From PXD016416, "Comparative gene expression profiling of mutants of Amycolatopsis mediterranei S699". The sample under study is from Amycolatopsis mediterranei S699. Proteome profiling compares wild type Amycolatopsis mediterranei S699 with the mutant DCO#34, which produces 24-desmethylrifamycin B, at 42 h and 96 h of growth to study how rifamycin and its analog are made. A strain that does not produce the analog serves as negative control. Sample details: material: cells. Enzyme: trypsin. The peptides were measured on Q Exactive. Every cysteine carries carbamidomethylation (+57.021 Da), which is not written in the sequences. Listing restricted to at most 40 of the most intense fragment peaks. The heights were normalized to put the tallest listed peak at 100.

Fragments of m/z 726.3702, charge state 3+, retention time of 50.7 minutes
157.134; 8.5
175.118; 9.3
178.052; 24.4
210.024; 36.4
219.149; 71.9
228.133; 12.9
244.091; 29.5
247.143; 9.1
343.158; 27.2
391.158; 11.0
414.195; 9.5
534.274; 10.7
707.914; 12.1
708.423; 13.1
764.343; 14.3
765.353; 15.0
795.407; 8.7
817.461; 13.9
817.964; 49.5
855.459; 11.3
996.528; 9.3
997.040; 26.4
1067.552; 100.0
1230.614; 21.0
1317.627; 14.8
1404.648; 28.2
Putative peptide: VFDGAVALSSYPDFYELKR
Estimated confidence: probable, 90%
Alternative assignments: none in contention
Calculated monoisotopic mass: 2176.0841 Da | Share of listed intensity explained: 60% | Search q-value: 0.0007 | Organism: Amycolatopsis mediterranei | Stretches of unproven order: V1-F2, D3-L8, P12-D13, F14-K18
Ion assignments: y8 1067.552, a2 219.149, int. DGA 244.091, y11 1404.648, int. DGAV 343.158, y9 1230.614, y10 1317.627, int. GAV 228.133, y6 855.459, int. FDGA 391.158, y8^2 534.274, y1 175.118, b2 247.143